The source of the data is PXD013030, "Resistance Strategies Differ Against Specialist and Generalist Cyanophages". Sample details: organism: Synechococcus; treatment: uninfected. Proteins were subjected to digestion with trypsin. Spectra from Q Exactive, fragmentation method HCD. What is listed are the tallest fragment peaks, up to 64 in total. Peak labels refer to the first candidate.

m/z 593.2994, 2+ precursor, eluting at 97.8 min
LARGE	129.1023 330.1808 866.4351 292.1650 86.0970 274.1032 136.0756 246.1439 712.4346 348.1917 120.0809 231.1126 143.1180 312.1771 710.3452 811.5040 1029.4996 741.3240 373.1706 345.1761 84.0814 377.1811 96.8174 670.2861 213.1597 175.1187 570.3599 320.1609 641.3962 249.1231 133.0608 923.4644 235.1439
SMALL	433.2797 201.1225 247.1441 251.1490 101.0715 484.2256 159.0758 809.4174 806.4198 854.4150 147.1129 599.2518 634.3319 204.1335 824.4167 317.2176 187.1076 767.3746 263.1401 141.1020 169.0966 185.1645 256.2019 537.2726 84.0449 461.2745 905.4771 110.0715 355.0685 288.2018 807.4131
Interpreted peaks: 84.0814 Imm-K-NH3, 120.0809 Imm-F, 129.1023 a1, 136.0756 Imm-Y, 147.1129 y1, 292.1650 a2, 320.1609 b2, 345.1761 internal GVST, 377.1811 b3, 710.3452 y6, 809.4174 y7, 866.4351 y8, 1029.4996 y9
Candidate peptides:
* [+57.0215]-VYGVSTNNFK: likely
Measured neutral mass: 1184.584 Da